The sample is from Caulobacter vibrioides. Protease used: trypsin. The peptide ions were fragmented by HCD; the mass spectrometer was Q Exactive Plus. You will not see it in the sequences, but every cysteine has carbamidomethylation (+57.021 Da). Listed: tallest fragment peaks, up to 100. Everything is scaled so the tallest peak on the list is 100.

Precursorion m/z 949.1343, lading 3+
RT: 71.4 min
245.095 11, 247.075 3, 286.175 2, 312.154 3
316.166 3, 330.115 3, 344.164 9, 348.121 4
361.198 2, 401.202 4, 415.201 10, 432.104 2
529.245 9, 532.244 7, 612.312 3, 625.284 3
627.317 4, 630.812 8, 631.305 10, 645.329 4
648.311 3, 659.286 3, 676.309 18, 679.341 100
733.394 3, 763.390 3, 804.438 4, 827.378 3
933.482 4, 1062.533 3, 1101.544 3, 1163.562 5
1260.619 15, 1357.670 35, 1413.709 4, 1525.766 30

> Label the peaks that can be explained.
361.198: y2; 733.394: y6; 804.438: y7; 933.482: y8; 1062.533: y9; 1163.562: y10; 1260.619: y11; 630.812: y11++; 1357.670: y12; 679.341: y12++; 1525.766: y14; 763.390: y14++; 247.075: b2; 348.121: b3; 532.244: b5; 645.329: b6; 330.115: b3-H2O; 627.317: b6-H2O; 245.095: int PM[+15.9949]; 286.175: int TLA; 316.166: int FPA; 344.164: int PM[+15.9949]V; 401.202: int DTLA; 415.201: int PM[+15.9949]VA; 529.245: int PM[+15.9949]VAN; 625.284: int PPTEEA; 676.309: int PM[+15.9949]VANF

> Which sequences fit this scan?
MDTLALPM[+15.9949]VANFPAPPTEEASTAIWR (fairly confident, 90%); MDTLALP[+15.9949]MVANFPAPPTEEASTAIWR (doubtful, 5%)

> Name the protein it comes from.
Soluble lytic murein transglycosylase SdpA (sdpA, A0A0H3C7P1), residues 280 to 305.

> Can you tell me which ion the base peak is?
Ion: y12++. m/z: 679.341. Corresponds to the last 12 residues (PPTEEASTAIWR), charge 2+.